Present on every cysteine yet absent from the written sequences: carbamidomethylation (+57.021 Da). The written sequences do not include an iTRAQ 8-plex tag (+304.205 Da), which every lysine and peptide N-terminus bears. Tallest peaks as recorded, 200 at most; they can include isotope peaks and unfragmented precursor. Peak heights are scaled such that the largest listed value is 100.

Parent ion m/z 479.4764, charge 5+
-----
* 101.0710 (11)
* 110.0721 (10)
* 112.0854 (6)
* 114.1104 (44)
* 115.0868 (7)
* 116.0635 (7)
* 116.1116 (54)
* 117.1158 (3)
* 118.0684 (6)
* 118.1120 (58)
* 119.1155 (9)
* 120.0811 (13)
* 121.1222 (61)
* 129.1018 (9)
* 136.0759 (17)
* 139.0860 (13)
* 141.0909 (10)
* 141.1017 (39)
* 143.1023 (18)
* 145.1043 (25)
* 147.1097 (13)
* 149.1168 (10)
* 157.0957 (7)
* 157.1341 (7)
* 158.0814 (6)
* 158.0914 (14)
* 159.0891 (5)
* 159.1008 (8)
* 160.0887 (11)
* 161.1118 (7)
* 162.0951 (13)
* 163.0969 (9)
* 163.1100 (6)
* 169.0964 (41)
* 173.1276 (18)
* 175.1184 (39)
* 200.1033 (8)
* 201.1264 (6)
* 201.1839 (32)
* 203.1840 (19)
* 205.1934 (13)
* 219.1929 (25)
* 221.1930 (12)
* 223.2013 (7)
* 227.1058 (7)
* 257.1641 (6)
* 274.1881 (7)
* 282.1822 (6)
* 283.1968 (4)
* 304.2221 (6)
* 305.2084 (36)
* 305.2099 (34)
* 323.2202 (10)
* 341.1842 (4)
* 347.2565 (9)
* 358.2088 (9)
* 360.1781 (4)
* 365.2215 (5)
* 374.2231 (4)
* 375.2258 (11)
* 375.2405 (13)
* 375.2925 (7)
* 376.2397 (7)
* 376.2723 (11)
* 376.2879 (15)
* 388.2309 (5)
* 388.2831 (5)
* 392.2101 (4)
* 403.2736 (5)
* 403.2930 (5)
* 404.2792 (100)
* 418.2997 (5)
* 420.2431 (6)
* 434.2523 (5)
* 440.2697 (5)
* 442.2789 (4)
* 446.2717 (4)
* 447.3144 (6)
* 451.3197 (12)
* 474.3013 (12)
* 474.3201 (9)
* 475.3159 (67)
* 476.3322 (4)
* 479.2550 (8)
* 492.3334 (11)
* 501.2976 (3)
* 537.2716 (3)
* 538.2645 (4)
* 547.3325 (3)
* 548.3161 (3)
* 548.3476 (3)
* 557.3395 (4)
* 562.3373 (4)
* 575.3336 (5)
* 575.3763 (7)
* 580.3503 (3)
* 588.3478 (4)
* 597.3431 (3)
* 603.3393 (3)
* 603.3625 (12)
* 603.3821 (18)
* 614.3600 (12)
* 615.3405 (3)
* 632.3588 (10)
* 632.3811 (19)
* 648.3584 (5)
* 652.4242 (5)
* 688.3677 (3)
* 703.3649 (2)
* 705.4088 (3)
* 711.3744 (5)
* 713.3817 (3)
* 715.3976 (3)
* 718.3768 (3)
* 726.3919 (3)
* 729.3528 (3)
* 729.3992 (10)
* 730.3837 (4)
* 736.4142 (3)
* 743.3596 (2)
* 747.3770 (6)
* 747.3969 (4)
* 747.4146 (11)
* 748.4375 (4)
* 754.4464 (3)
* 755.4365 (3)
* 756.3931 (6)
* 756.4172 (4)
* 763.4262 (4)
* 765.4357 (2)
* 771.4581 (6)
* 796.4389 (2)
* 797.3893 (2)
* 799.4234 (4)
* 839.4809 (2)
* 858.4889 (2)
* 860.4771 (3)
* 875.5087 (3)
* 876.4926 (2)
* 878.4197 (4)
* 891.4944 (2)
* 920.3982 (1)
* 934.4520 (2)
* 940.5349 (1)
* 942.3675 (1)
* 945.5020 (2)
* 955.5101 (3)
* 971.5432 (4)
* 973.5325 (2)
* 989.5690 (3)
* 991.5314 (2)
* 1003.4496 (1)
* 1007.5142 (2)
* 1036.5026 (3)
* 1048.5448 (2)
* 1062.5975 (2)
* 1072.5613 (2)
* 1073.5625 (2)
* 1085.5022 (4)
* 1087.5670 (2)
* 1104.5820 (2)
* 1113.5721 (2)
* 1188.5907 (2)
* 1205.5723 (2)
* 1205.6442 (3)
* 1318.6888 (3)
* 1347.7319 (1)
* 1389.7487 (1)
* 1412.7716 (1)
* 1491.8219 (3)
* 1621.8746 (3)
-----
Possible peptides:
1. VAQPAITDNKDGTVTVR (confidence 99%)
PTMs: only the fixed ones; Calculated mass: 2392.3535 Da; Explained intensity: 42%; Source protein: Calponin-homology (CH) domain-containing protein (FLNA, A0ABI7VSR4); Taxon: Felis catus
Matched peaks: b1 at 404.28, b2 at 475.32, tag reporter at 121.12, tag reporter at 118.11, tag reporter at 116.11, tag reporter at 114.11, y1 at 175.12, intact tag at 305.21, y6 at 632.38, b3 at 603.38, a1 at 376.29, y1-NH3 at 158.09, y3 at 375.24, y4 at 474.30, y6-H2O at 614.36, imm Q at 101.07, y7-H2O at 729.40, tag reporter at 119.12, y3-NH3 at 358.21, a3 at 575.38, y2 at 274.19, b5 at 771.46, int(PAI) at 282.18, a2 at 447.31, imm R-NH3 at 112.09, y2-NH3 at 257.16, y7-NH3 at 730.38, int(TDNK) at 763.43, y7 at 747.40, y5-H2O at 557.34, y11-H2O at 1491.82, y6-NH3 at 615.34, tag reporter at 117.12, b5-NH3 at 754.45

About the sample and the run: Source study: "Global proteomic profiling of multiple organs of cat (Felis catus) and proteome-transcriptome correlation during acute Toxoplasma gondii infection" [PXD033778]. The analysed material came from Felis catus. Experimental condition: time: 7 days post-infection. Protein digestion was performed with trypsin. MS instrument: TripleTOF 5600.